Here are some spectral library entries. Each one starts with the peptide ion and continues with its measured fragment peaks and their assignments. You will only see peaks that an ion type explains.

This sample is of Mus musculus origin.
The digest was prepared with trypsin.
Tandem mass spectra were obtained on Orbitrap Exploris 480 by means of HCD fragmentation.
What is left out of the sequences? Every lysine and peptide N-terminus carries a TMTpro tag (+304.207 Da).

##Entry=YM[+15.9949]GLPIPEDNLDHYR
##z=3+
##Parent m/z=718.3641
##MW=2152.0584
n	m/e	Relative intensity	Annotation
1	672.338	100	b3
2	110.072	96	Imm-H
3	175.120	78	y1
4	1158.522	63	y9
5	475.243	58	y3
6	785.422	51	b4
7	468.279	47	b1
8	305.215	30	tag ion
9	608.339	26	b3-CH4SO
10	817.398	25	y6
11	757.427	21	a4
12	721.424	20	b4-CH4SO
13	932.426	16	y7
14	136.076	15	Imm-Y
15	158.093	14	y1-NH3
16	615.316	13	b2
17	102.056	11	Imm-E
18	1061.468	10	y8
19	579.764	10	y9^2
20	112.088	10	Imm-R-NH3
21	440.283	9	a1
22	1368.660	9	y11
23	338.183	8	y2
24	458.217	8	y3-NH3
25	1141.498	8	y9-NH3
26	590.271	7	y4
END
Posterior probability: 0.99